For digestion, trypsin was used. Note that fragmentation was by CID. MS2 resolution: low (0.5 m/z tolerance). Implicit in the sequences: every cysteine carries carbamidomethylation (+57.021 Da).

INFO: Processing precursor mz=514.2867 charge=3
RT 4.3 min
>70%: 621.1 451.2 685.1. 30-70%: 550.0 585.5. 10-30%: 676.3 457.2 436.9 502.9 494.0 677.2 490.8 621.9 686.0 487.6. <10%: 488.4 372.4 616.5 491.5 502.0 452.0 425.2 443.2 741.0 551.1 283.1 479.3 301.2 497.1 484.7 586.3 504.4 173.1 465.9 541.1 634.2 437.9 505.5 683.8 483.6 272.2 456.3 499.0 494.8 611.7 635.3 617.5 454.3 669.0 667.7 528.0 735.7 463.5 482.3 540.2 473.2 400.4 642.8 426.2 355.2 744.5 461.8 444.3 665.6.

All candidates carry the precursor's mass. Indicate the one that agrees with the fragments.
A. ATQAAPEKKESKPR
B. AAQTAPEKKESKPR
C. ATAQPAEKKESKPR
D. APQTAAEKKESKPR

Final answer: A, ATQAAPEKKESKPR. b and y ions that find a matching peak: 21 for A, 17 for B, 17 for C and 14 for D.

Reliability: 99%
Ion assignments: y2+ 272.2 | y3+ 400.4 | y4+ 487.6 | y5+ 616.5 | y7++ 436.9 | y9++ 550.0 | y10++ 585.5 | y11++ 621.1 | y12++ 685.1 | y12+++ 457.2 | y13++ 735.7 | y13+++ 490.8 | b2+ 173.1 | b3+ 301.2 | b4+ 372.4 | y12-H2O++ 676.3 | y5+ isotope 617.5